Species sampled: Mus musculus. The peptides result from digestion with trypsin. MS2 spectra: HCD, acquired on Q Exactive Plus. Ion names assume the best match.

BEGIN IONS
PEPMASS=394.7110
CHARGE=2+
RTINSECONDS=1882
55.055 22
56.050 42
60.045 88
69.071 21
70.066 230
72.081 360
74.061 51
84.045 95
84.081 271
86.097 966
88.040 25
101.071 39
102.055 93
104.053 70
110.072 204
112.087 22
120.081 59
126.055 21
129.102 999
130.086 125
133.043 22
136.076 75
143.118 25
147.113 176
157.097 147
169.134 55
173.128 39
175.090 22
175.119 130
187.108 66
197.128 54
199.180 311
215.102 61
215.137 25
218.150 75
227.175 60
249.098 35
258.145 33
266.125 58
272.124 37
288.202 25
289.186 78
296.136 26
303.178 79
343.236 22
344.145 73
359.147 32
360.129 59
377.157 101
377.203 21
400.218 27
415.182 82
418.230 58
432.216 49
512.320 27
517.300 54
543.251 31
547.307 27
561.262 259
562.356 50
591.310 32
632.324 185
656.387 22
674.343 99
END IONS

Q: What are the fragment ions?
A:
72.081: imm V
84.045: imm E-H2O
84.081: imm K-NH3
88.040: imm D
102.055: imm E
129.102: a2
130.086: y1-NH3
147.113: y1
157.097: b2
218.150: y2
272.124: b3
289.186: y3
344.145: int. DVE
400.218: y4-H2O
415.182: int. DVEA
418.230: y4
517.300: y5
632.324: y6

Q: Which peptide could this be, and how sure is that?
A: GVDVEAAK
Est. probability: 99%

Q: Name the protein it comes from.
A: Protein phosphatase 1 regulatory subunit 12C (Ppp1r12c, Q3UMT1), residues 195 to 202.

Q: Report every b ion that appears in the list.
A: b2 and b3.

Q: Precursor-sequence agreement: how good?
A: The error is -0.2 ppm relative to the theoretical m/z of 394.7111.

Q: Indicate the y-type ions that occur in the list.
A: y1, y2, y3, y4, y5 and y6.